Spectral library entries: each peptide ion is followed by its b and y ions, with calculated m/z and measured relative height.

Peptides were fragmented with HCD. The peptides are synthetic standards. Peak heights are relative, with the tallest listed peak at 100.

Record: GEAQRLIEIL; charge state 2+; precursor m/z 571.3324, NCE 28
(132.102,15) (y1)
(187.071,7) (b2)
(245.186,19) (y2)
(258.108,2) (b3)
(328.180,2) (b6^2)
(374.229,2) (y3)
(384.722,4) (b7^2)
(449.243,17) (b8^2)
(505.785,3) (b9^2)
(542.268,4) (b5)
(655.352,9) (b6)
(756.498,2) (y6)
(768.436,27) (b7)
(884.556,3) (y7)
(897.479,100) (b8)
(955.594,6) (y8)
(1010.563,22) (b9)

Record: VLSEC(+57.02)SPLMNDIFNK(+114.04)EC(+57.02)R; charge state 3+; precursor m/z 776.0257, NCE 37
(175.119,25) (y1)
(213.160,42) (b2)
(300.192,8) (b3)
(335.150,35) (y2)
(464.192,28) (y3)
(484.224,4) (y6^2)
(598.280,4) (y8^2)
(706.330,30) (y4)
(820.373,58) (y5)
(825.890,7) (y12^2)
(967.441,100) (y6)
(1080.526,50) (y7)
(1195.552,29) (y8)
(1309.595,58) (y9)
(1440.636,36) (y10)
(1553.720,8) (y11)
(1650.773,17) (y12)

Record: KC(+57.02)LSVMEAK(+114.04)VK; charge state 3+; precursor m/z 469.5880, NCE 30
(147.113,16) (y1)
(245.128,2) (b4^2)
(246.181,17) (y2)
(280.182,2) (y4^2)
(289.133,3) (b2)
(360.183,2) (b6^2)
(402.217,8) (b3)
(410.223,5) (y6^2)
(460.222,4) (b8^2)
(488.319,35) (y3)
(489.249,28) (b4)
(559.356,73) (y4)
(588.317,100) (b5)
(688.399,83) (y5)
(719.358,24) (b6)
(819.439,26) (y6)
(848.400,9) (b7)
(919.438,2) (b8)

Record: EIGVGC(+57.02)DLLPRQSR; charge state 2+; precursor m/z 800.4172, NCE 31
(175.119,17) (y1)
(243.134,7) (b2)
(262.151,5) (y2)
(300.155,19) (b3)
(390.210,7) (y3)
(399.224,4) (b4)
(435.269,100) (y7^2)
(492.783,5) (y8^2)
(572.798,2) (y9^2)
(601.309,11) (y10^2)
(643.363,19) (y5)
(650.843,9) (y11^2)
(679.354,24) (y12^2)
(731.303,14) (b7)
(735.896,63) (y13^2)
(756.448,6) (y6)
(844.387,8) (b8)
(869.532,30) (y7)
(957.471,5) (b9)
(1201.611,8) (y10)
(1210.625,4) (b11)
(1357.700,2) (y12)
(1425.715,6) (b13)